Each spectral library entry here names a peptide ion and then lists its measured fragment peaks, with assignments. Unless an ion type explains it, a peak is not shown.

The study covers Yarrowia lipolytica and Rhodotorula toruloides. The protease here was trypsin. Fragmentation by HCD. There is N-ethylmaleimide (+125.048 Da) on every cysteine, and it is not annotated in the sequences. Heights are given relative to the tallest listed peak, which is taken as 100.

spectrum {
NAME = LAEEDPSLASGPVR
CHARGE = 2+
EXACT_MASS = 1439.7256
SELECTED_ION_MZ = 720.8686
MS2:
  157.132 (I=15) "a(2)"
  173.091 (I=2) "AE-CO internal"
  175.118 (I=8) "y(1)"
  185.090 (I=1) "PS internal"
  185.127 (I=22) "b(2)"
  201.086 (I=7) "AE internal"
  201.122 (I=2) "SL internal"
  241.081 (I=5) "EE-H2O internal"
  259.091 (I=4) "EE internal"
  314.169 (I=9) "b(3)"
  356.107 (I=8) "EED-H2O internal"
  371.237 (I=2) "y(3)"
  374.117 (I=8) "EED internal"
  415.216 (I=1) "a(4)"
  428.261 (I=8) "y(4)"
  442.251 (I=8) "y(9)++"
  443.215 (I=6) "b(4)"
  445.156 (I=5) "AEED internal"
  515.293 (I=14) "y(5)"
  558.240 (I=11) "b(5)"
  586.329 (I=18) "y(6)"
  699.412 (I=4) "y(7)"
  711.861 (I=3) "precursor-H2O++"
  742.321 (I=2) "b(7)"
  786.444 (I=6) "y(8)"
  855.396 (I=2) "b(8)"
  865.487 (I=2) "y(9)-H2O"
  883.498 (I=100) "y(9)"
  926.433 (I=2) "b(9)"
  998.525 (I=29) "y(10)"
  1127.564 (I=22) "y(11)"
  1238.594 (I=2) "y(12)-H2O"
  1256.605 (I=15) "y(12)"
  1327.641 (I=5) "y(13)"
}
ID confidence: high

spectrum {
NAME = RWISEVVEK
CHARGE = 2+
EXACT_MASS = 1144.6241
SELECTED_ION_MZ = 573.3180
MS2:
  129.101 (I=27) "y(1)-H2O"
  130.085 (I=20) "y(1)-NH3"
  147.111 (I=48) "y(1)"
  258.144 (I=43) "y(2)-H2O"
  276.154 (I=43) "y(2)"
  375.222 (I=16) "y(3)"
  386.208 (I=6) "b(6)++"
  435.742 (I=5) "b(7)++"
  474.288 (I=11) "y(4)"
  564.313 (I=16) "precursor-H2O++"
  564.805 (I=24) "precursor-NH3++"
  644.347 (I=4) "a(5)"
  672.345 (I=49) "b(5)"
  690.374 (I=4) "y(6)"
  743.418 (I=11) "a(6)"
  754.391 (I=4) "b(6)-NH3"
  771.413 (I=81) "b(6)"
  842.485 (I=31) "a(7)"
  853.463 (I=3) "b(7)-NH3"
  870.481 (I=100) "b(7)"
  971.528 (I=13) "y(8)-H2O"
  972.513 (I=4) "y(8)-NH3"
  982.503 (I=4) "b(8)-NH3"
  989.523 (I=9) "y(8)"
  999.523 (I=77) "b(8)"
}
ID confidence: high